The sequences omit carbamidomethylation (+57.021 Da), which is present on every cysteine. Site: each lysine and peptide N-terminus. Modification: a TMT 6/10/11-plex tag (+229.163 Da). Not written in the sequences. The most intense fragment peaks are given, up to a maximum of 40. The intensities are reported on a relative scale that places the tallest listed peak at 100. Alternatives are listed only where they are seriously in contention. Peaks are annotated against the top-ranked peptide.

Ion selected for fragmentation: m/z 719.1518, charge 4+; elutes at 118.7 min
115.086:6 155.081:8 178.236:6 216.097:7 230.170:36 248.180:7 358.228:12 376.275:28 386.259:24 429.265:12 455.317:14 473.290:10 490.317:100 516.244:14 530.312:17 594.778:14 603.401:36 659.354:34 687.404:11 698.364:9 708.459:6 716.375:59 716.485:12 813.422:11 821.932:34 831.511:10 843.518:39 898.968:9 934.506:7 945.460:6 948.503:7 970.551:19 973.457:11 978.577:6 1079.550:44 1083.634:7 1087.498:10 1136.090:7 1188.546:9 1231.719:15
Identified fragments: 376.275 y1 +K, 490.317 y2 +N, 603.401 y3 +I, 716.485 y4 +L, 831.511 y5 +D, 978.577 y6 +F, 1231.719 y9 +PGV, 843.518 y11++ +PK, 358.228 b1 +Q, 429.265 b2 +A, 530.312 b3 +T, 659.354 b4 +E, 716.375 b5 +G, 813.422 b6 +P, 973.457 b7 +C, 1087.498 b8 +N, 1188.546 b9 +T, 821.932 b11++ +PK, 898.968 b13++ +PG, 948.503 b14++ +V, 1079.550 b16++ +FD, 1136.090 b17++ +L, 473.290 y2-NH3, 698.364 b5-H2O, 945.460 a7, 155.081 internal-GP, 216.097 internal-NT, 455.317 internal-PK, 516.244 internal-PGVFD, 708.459 internal-PKPGV, 230.170 tag ion
Sequence: QATEGPCNTPKPGVFDLINK - 99%
Mods: only the fixed ones | Calculated mass: 2872.5725 Da | Cleavages seen: 17 of 19 | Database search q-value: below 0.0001 | Precursor neutral mass: 2872.578 Da | Residues whose order the peaks leave open: P10-K11, P12-G13

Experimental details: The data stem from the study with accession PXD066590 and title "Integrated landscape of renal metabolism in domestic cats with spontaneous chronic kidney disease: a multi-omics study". The origin of the sample is Felis catus. Sample conditions: material: kidney cortex. Digestion protease: trypsin. Instrument: Orbitrap Fusion Lumos.